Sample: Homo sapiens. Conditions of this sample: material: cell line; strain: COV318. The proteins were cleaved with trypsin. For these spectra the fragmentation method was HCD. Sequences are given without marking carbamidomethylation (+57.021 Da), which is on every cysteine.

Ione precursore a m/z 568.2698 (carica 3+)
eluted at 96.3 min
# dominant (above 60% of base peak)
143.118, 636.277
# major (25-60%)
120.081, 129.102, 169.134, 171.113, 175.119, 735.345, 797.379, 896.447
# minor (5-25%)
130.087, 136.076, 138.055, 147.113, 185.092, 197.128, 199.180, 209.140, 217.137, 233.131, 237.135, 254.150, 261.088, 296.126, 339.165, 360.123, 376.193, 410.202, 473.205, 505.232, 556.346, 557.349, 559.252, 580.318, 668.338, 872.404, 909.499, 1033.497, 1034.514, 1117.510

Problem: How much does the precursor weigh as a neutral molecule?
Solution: 1701.788 Da, the result of (m/z minus 1.00728) times 3.

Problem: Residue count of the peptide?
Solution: A total of 16 residues.

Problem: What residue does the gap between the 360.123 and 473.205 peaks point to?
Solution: The residue matching the gap of 113.082 is leucine or isoleucine (L/I), residue mass 113.084.

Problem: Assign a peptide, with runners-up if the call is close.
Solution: DPM[Oxidation]LLSGTHVMEGSGR
Probability correct: 99%
Competing matches: none in contention

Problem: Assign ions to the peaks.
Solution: {"175.119": "y1", "185.092": "a2", "296.126": "b3-CH4SO", "360.123": "b3", "376.193": "y4", "473.205": "b4", "505.232": "y5", "559.252": "y11^2+", "636.277": "y6", "735.345": "y7", "872.404": "y8", "1117.510": "y11"}